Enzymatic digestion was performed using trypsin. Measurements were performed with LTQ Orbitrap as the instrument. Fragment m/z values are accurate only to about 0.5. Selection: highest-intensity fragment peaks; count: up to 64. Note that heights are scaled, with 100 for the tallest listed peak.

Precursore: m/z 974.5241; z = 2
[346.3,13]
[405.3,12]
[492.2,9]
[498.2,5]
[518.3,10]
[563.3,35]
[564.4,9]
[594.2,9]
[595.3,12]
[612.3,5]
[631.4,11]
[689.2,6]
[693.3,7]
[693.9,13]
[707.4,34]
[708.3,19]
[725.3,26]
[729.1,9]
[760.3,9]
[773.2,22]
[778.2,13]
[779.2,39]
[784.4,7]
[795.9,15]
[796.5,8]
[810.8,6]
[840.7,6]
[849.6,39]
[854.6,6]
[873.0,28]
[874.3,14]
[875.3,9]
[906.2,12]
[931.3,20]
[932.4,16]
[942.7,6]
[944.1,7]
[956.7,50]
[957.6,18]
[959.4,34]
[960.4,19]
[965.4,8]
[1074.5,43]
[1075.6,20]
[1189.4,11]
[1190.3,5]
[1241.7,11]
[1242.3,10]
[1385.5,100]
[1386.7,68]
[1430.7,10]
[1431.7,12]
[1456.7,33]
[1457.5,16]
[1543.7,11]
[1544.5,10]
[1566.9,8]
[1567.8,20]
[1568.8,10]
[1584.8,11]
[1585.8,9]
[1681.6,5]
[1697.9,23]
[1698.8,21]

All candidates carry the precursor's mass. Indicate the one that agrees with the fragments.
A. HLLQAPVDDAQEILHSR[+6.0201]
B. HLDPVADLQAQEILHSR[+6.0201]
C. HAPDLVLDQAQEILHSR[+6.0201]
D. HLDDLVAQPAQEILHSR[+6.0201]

Candidate A. Matched b and y ions stand at 22 for A, 14 for B, 11 for C and 14 for D.

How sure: confident
Identified fragments: 405.3: y3, 518.3: y4, 631.4: y5, 760.3: y6, 959.4: y8, 1074.5: y9, 1189.4: y10, 595.3: y10++, 1385.5: y12, 693.3: y12++, 1456.7: y13, 729.1: y13++, 1584.8: y14, 1697.9: y15, 849.6: y15++, 906.2: y16++, 492.2: b4, 563.3: b5, 874.3: b8, 1430.7: b13, 1543.7: b14, 1566.9: y14-H2O, 346.3: b3-H2O, 965.4: prec-H2O++, 564.4: b5 iso1, 875.3: b8 iso1, 960.4: y8 iso1, 1075.6: y9 iso1, 1190.3: y10 iso1, 1386.7: y12 iso1, 1457.5: y13 iso1, 1544.5: b14 iso1, 1585.8: y14 iso1, 1698.8: y15 iso1